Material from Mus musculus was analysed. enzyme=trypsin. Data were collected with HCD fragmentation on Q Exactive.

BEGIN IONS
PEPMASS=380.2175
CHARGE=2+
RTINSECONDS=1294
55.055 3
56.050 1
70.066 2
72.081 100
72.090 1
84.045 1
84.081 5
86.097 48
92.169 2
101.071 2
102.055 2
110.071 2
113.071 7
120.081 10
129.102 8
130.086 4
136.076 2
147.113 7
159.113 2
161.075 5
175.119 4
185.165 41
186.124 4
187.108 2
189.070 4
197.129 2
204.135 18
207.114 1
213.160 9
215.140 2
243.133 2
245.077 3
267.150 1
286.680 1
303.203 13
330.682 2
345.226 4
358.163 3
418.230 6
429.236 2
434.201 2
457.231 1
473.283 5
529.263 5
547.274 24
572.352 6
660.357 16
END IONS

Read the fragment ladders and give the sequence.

The precursor's neutral mass is 758.420 Da, given m/z 380.2175 and charge 2+.

Beginning at water plus a proton (19.018), read the y ions from the C-terminus:
y1 147.113: +128.095 = K
y2 204.135: +57.022 = G
y3 303.203: +99.068 = V
y4 418.230: +115.027 = D
y5 547.274: +129.044 = E
y6 660.357: +113.083 = L/I
Between the last y ion and the whole peptide (MH+): 99.07 = V

For the b series, read from the N-terminus and start from a proton (1.007):
b2 213.160: +212.153 = maybe L/I + V; order not shown
b4 457.231: +244.071 = maybe D + E, or M(+15.99) + P; order not shown
Remainder from the last b ion to MH+ minus water: 284.19 = maybe K + R; order not shown

The matching peptide is VLEDVGK; 758.417 Da is its calculated mass. The mass differences alone cannot distinguish L from I.

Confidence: near certain
Assignments:
147.113,y1 +K
204.135,y2 +G
303.203,y3 +V
418.230,y4 +D
547.274,y5 +E
660.357,y6 +L
330.682,y6 2+
213.160,b2 +VL
457.231,b4 +ED
129.102,y1-H2O
130.086,y1-NH3
186.124,y2-H2O
187.108,y2-NH3
529.263,y5-H2O
185.165,a2
429.236,a4
215.140,internal-LE-CO
243.133,internal-LE
245.077,internal-ED
358.163,internal-LED
72.081,imm. V
84.045,imm. E-H2O
84.081,imm. K-NH3
86.097,imm. L/I
102.055,imm. E